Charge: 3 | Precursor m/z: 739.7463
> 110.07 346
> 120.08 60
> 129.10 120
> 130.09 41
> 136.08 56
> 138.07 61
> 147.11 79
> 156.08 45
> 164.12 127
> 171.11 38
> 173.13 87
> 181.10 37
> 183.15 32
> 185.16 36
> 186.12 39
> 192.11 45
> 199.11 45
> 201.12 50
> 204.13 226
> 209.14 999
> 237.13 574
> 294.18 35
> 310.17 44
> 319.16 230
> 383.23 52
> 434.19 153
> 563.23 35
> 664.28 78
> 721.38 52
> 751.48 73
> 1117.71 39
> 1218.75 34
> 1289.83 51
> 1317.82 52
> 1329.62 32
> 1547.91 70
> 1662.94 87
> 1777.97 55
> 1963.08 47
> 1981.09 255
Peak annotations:
* 209.14 = a2
* 237.13 = b2
* 110.07 = H immonium
* 1981.09 = y19
* 319.16 = y3
* 204.13 = y2
* 434.19 = y4
* 129.10 = y1-H2O
* 173.13 = int(VT-CO)
* 147.11 = y1
* 664.28 = y6
* 383.23 = int(PTLA)
* 201.12 = int(VT)
* 1963.08 = y19-H2O
* 199.11 = int(PT)
* 130.09 = y1-NH3
* 186.12 = y2-H2O
* 171.11 = int(AV)
* 181.10 = int(PT-H2O)
* 563.23 = y5
Possible peptides: {"HVPTLAVLRPGIVTVTEN(deam)DGK": "probable"}
PTMs: deamidation on N18; Protein: F-ATPase delta subunit (LOC118265206, A0A2H1VA11); Protein's organism: Spodoptera frugiperda; Order taken from the database: H1-V2, P3-V15

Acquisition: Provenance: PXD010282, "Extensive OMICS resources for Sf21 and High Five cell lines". Organisms in this study: Spodoptera frugiperda and Trichoplusia ni. The enzyme used for digestion was trypsin. Fragment peaks have been charge-reduced to 1+ wherever their charge could be determined.